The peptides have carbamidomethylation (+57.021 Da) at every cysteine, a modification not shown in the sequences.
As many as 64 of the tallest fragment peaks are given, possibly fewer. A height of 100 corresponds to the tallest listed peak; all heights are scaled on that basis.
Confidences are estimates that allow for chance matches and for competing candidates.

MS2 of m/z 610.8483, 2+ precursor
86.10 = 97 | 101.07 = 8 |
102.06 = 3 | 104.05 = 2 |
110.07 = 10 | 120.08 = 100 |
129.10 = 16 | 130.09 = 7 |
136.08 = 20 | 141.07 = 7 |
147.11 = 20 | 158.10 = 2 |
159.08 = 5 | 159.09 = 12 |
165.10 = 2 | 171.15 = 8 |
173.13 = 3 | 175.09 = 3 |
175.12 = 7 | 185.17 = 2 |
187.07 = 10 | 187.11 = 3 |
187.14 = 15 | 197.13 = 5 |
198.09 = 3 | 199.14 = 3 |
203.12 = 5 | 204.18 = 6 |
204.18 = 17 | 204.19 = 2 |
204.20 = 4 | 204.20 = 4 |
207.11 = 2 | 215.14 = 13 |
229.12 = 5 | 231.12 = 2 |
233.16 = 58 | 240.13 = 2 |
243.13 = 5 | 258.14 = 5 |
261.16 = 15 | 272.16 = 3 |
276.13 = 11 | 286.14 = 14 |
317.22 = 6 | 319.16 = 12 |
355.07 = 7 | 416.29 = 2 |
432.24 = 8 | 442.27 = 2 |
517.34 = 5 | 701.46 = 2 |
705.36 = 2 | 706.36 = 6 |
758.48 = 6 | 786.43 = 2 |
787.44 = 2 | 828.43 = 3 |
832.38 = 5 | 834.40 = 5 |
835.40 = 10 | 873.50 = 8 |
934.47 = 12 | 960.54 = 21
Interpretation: LFSDGALTVAVK, almost certain
Mods: none | Elemental formula: C56H93N13O17 | Backbone bonds with an ion: 8 of 11 | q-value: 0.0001 | Order not shown by the fragments: L1-F2, A6-L7, A10-V11
Peak labels: y1 = 147.11, y3 = 317.22, y4 = 416.29, y5 = 517.34, y7 = 701.46, y8 = 758.48, y9 = 873.50, y10 = 960.54, b2 = 261.16, y1-H2O = 129.10, y1-NH3 = 130.09, a2 = 233.16, internal-LT-CO = 187.14, internal-LT-H2O = 197.13, internal-LT = 215.14, internal-TVA = 272.16, Imm-L/I = 86.10, Imm-F = 120.08
Apparently also in the isolation window: ADVVESWIGDK (2+), giving b2 = 187.07, b3 = 286.14, y3 = 319.16, y4 = 432.24, y6 = 705.36, y7 = 834.40

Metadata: Enzymatic digestion was performed using trypsin. Source instrument: Q Exactive.